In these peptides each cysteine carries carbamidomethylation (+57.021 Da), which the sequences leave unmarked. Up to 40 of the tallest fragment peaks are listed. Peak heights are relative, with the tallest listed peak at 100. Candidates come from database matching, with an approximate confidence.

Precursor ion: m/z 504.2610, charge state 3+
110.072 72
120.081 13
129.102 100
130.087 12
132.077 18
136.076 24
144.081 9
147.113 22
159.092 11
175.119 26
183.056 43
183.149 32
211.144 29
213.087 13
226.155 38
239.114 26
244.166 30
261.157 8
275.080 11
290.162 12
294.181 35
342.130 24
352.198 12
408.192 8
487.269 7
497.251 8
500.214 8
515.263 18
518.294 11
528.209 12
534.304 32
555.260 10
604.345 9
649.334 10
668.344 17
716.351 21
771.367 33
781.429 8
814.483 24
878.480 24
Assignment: HTLYPKPDEWPK (0.99)
PTMs: none
Molecular formula: C72H103N17O19
Calculated monoisotopic mass: 1509.7616 Da
Mass error: -0.3 ppm
Matched intensity: 51%
Backbone bonds with an ion: 6 of 11
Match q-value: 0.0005
Observed mass: 1509.761 Da
Order taken from the database: H1-T2, P5-K6, P7-W10
Peak assignments:
110.072 72 immonium H
120.081 13 ?
129.102 100 y1-H2O
130.087 12 y1-NH3
132.077 18 ?
136.076 24 immonium Y
144.081 9 ?
147.113 22 y1
159.092 11 immonium W
175.119 26 ?
183.056 43 ?
183.149 32 ?
211.144 29 ?
213.087 13 ?
226.155 38 y2-H2O
239.114 26 b2
244.166 30 y2
261.157 8 ?
275.080 11 ?
290.162 12 ?
294.181 35 ?
342.130 24 internal PDE
352.198 12 b3
408.192 8 ?
487.269 7 a4
497.251 8 b4-H2O
500.214 8 ?
515.263 18 b4
518.294 11 ?
528.209 12 internal PDEW
534.304 32 ?
555.260 10 ?
604.345 9 ?
649.334 10 ?
668.344 17 ?
716.351 21 ?
771.367 33 y6
781.429 8 ?
814.483 24 ?
878.480 24 ?

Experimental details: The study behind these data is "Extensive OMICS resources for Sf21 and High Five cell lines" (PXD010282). Species in the dataset: Spodoptera frugiperda and Trichoplusia ni. Experimental condition: strain: Sf21; material: cells; extract: tryptic peptides, high pH reversed-phase prefractionated; method: MaxQuant Andromeda peak list, HCD FTMS. Enzyme used for proteolysis: trypsin. Fragment peaks have been charge-reduced to 1+ wherever their charge could be determined.